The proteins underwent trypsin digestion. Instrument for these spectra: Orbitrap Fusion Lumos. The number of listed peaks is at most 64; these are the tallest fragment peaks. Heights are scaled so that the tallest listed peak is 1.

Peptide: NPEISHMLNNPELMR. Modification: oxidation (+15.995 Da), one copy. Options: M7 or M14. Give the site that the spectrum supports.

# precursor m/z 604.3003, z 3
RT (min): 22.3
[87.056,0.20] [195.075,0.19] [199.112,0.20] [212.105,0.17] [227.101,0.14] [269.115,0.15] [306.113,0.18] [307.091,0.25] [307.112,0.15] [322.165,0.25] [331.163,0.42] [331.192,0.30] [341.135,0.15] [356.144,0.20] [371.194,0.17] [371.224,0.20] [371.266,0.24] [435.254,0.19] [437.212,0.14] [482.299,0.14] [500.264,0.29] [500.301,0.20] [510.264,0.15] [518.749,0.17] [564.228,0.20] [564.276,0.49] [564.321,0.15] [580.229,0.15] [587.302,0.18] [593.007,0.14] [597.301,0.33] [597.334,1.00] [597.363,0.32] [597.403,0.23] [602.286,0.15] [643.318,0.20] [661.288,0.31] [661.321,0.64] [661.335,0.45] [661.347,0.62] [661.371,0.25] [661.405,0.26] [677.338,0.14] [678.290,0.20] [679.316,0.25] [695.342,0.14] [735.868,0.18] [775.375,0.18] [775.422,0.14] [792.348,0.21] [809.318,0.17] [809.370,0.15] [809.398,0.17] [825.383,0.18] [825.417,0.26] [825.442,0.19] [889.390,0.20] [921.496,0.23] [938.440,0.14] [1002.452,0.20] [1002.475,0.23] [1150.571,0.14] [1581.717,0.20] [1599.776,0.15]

M14, not M7, is consistent with y2 at 322.165, y4 at 564.276 and y5 at 661.335. The modification resides on M14; written in full, NPEISHMLNNPELM[+15.9949]R.

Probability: 99%
Fragment assignments:
87.06,a1
195.08,b2-NH3
212.11,b2
322.17,y2
331.16,y5²⁺
341.14,b3
356.14,internal SHM
435.25,y3
437.21,b4-NH3
518.75,b9²⁺
564.28,y4
597.33,y5-CH4SO
643.32,y5-H2O
661.29,b6-NH3
661.34,y5
679.32,y11²⁺
735.87,y12²⁺
775.38,y6
792.35,b7-NH3
809.37,b7
825.42,y7-CH4SO
889.39,y7
1002.48,y8
1150.57,b10
1581.72,y13-H2O
1599.78,y13